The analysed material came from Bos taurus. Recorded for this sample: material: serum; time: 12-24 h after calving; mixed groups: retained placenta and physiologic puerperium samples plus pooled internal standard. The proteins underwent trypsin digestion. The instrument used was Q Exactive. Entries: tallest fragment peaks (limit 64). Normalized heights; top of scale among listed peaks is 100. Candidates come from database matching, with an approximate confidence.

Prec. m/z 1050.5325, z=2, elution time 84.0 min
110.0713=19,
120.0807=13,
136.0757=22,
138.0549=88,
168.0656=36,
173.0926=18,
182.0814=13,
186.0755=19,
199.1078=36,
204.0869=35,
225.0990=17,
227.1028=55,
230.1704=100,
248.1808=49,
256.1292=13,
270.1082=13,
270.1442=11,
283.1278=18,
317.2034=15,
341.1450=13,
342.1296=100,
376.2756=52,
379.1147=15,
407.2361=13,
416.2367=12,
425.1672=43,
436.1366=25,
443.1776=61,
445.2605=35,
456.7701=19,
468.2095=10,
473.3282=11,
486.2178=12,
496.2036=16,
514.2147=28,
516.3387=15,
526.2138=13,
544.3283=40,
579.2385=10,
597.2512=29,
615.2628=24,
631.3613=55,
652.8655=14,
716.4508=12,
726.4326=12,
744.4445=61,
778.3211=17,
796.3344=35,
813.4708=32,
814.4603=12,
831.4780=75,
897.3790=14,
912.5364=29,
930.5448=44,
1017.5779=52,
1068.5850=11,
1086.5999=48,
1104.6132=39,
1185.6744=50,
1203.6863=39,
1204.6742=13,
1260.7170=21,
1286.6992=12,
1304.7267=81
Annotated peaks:
230.1704 → cleaved tag
342.1296 → internal PED
1304.7267 → b11
831.4780 → b6
443.1776 → internal TPED
744.4445 → b5
631.3613 → b4
227.1028 → internal PE
1017.5779 → b8
1185.6744 → b10-H2O
1086.5999 → b9-H2O
930.5448 → b7
544.3283 → b3
1104.6132 → b9
1203.6863 → b10
199.1078 → internal TP
796.3344 → y7
445.2605 → b2
813.4708 → b6-H2O
912.5364 → b7-H2O
514.2147 → internal PEDTA
615.2628 → internal PEDTAT
136.0757 → imm Y
173.0926 → internal TA
283.1278 → y2
778.3211 → y7-H2O
516.3387 → a3
317.2034 → b1
897.3790 → y8
182.0814 → y1
726.4326 → b5-H2O
716.4508 → a5
Proposed peptides:
#1 (+229.16)-SQVSLSVSSVTPEDTATY | very strong, 99%
PTMs: a TMT 6/10/11-plex tag on the N-terminus
Molecular formula: C87[13C]4H147N20[15N]O35
Monoisotopic mass: 2099.0473 Da
Precursor error: +1.5 ppm
Matched intensity: 65%
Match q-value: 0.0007